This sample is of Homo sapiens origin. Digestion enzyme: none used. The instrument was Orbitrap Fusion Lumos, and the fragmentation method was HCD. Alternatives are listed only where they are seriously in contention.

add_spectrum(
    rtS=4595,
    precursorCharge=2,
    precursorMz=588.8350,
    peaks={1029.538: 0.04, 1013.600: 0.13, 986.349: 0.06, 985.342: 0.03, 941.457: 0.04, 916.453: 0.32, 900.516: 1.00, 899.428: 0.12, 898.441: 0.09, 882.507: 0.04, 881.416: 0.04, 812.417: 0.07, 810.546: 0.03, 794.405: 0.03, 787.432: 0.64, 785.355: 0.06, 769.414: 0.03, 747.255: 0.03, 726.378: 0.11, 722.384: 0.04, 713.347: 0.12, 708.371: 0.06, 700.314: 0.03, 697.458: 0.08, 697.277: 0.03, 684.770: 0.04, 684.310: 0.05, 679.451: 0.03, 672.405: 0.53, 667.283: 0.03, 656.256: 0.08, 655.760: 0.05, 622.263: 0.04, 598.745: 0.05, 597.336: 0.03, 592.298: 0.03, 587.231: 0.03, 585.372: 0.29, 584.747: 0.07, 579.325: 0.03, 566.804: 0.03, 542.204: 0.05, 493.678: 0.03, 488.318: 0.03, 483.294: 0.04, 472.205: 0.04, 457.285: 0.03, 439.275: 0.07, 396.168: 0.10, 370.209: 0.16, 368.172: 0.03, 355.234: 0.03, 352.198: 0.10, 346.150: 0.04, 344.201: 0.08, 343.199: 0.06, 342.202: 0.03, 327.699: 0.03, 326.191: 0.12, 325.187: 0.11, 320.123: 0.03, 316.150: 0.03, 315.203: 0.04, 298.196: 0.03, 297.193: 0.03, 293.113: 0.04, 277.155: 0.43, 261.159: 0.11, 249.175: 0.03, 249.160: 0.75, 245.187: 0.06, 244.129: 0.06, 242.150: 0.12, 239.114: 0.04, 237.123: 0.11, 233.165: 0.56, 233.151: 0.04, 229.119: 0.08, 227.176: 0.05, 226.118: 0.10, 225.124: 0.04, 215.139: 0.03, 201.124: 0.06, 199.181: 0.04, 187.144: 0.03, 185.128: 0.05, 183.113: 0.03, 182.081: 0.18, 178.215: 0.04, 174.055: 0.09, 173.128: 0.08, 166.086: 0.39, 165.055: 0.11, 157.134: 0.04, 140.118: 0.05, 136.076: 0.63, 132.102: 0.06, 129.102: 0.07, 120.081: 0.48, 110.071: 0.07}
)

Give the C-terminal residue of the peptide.
The residue is leucine or isoleucine (L/I).

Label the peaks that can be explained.
132.102 [y1]; 488.318 [y4]; 585.372 [y5]; 672.405 [y6]; 787.432 [y7]; 900.516 [y8]; 1013.600 [y9]; 277.155 [b2]; 592.298 [b5]; 327.699 [y6-18^2]; 769.414 [y7-18]; 882.507 [y8-18]; 249.160 [a2]; 173.128 [internal SL-28]; 183.113 [internal SL-18]; 199.181 [internal LL-28]; 201.124 [internal SL]; 227.176 [internal LL]; 229.119 [internal LD]; 316.150 [internal LDS]; 342.202 [internal LLD]; 136.076 [immonium Y]

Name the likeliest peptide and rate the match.
YLLDSPSLRL
Posterior probability: 0.98
Runners-up: -